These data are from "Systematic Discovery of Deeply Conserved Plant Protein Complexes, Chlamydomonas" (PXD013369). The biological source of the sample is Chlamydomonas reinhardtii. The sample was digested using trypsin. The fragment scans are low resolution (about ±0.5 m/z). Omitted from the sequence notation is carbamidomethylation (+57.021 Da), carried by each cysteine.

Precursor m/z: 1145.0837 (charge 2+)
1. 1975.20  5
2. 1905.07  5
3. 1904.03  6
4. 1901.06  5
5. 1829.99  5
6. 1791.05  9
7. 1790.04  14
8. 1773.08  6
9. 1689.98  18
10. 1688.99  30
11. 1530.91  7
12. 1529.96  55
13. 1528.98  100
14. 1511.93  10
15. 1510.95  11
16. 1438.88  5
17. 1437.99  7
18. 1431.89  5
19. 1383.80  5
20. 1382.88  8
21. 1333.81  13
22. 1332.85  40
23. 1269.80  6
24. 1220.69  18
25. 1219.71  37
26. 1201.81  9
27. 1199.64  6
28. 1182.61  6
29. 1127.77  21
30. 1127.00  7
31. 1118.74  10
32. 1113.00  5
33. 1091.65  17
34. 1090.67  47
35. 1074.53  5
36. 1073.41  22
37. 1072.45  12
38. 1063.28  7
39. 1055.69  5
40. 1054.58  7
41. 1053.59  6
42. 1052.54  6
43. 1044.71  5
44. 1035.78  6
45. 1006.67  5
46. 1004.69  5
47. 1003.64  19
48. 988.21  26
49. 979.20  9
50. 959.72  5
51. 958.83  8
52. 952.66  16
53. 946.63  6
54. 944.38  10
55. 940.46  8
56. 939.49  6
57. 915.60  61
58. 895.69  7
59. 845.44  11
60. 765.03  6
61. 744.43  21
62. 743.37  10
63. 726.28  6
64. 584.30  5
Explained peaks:
* 946.63 = y8
* 1003.64 = y9
* 1090.67 = y10
* 1219.71 = y11
* 1332.85 = y12
* 1431.89 = y13
* 1528.98 = y14
* 765.03 = y14^2
* 1688.99 = y15
* 1790.04 = y16
* 895.69 = y16^2
* 1904.03 = y17
* 952.66 = y17^2
* 1975.20 = y18
* 988.21 = y18^2
* 1044.71 = y19^2
* 1073.41 = y20^2
* 1199.64 = b12
* 1901.06 = b19
* 1510.95 = y14-18
* 979.20 = y18-18^2
* 584.30 = b7-17
* 743.37 = b8-18
* 939.49 = b10-18
* 940.46 = b10-17
* 1052.54 = b11-18
* 1182.61 = b12-17
* 744.43 = y6 or b8-17
* 845.44 = y7 or y15^2
* 1004.69 = y9 13C
* 1091.65 = y10 13C
* 1220.69 = y11 13C
* 1333.81 = y12 13C
* 1529.96 = y14 13C
* 1689.98 = y15 13C
* 1791.05 = y16 13C
* 1905.07 = y17 13C
Potential peptides:
1. GSGIANTCPVLESGTTNLKELK (prob. 99%)
Bond coverage: 14 of 21
Residues whose order the peaks leave open: G1-S2, T15-K19, E20-K22